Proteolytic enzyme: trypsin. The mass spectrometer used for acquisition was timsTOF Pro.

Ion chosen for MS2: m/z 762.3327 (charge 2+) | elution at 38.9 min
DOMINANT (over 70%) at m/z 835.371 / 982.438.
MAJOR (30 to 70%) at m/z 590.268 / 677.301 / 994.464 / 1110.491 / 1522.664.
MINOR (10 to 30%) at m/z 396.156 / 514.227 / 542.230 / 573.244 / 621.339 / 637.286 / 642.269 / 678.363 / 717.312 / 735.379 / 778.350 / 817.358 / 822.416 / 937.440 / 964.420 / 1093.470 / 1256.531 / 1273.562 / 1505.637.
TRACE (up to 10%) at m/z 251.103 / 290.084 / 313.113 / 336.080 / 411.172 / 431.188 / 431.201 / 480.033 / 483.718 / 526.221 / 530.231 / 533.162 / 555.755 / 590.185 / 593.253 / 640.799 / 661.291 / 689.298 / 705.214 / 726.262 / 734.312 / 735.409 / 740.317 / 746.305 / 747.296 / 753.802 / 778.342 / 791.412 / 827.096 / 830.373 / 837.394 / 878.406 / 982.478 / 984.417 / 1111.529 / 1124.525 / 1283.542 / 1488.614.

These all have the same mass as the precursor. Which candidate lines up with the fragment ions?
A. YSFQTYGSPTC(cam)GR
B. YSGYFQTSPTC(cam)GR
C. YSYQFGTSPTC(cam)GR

Answer: C
Ion types: b and y; matched: 7 for A, 7 for B and 13 for C.

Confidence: confident
Peak annotations:
251.103 b2
396.156 b3-18
514.227 a4
542.230 b4
555.755 y10^2
573.244 y5-17
590.268 y5
637.286 y11^2
677.301 y6
689.298 b5
746.305 b6
778.350 y7
817.358 y8-18
835.371 y8
964.420 y9-18
982.438 y9
1093.470 y10-17
1110.491 y10
1256.531 y11-17
1273.562 y11